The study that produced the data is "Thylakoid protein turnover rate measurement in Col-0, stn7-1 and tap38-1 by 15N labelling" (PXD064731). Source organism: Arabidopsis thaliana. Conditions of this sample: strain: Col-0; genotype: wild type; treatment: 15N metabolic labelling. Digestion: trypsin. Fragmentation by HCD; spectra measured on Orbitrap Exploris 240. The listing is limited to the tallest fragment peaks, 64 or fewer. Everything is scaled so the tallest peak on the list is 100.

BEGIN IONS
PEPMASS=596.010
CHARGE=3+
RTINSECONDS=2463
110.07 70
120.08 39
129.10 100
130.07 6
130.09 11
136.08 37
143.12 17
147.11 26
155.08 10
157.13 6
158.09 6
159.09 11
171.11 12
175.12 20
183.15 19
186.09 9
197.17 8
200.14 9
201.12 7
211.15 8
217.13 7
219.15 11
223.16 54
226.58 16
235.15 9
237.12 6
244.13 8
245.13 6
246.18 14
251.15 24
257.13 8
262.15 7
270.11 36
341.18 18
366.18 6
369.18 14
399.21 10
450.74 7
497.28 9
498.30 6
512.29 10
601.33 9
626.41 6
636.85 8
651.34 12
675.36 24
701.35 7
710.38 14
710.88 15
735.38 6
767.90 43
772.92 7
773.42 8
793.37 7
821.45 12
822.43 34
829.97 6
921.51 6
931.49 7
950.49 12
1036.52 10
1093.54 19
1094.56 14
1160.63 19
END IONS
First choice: KINAAKPIEAVFEEVK
Confidence: very high, 99%
Other contenders: nothing close
Formula: C82H136N20O24; Calculated mass: 1785.0036 Da; Share of listed intensity explained: 27%; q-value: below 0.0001; Residues whose order the peaks leave open: K1-I2, N3-A5, P7-I8, A10-V11, F12-E14
Marked peaks:
m/z 129.10: y1-H2O
m/z 120.08: F immonium
m/z 147.11: y1
m/z 1160.63: y10
m/z 246.18: y2
m/z 821.45: y7
m/z 950.49: y8
m/z 651.34: y5
m/z 130.09: y1-NH3
m/z 773.42: y14^2 isotope
m/z 772.92: y14^2
m/z 498.30: b5
m/z 626.41: b6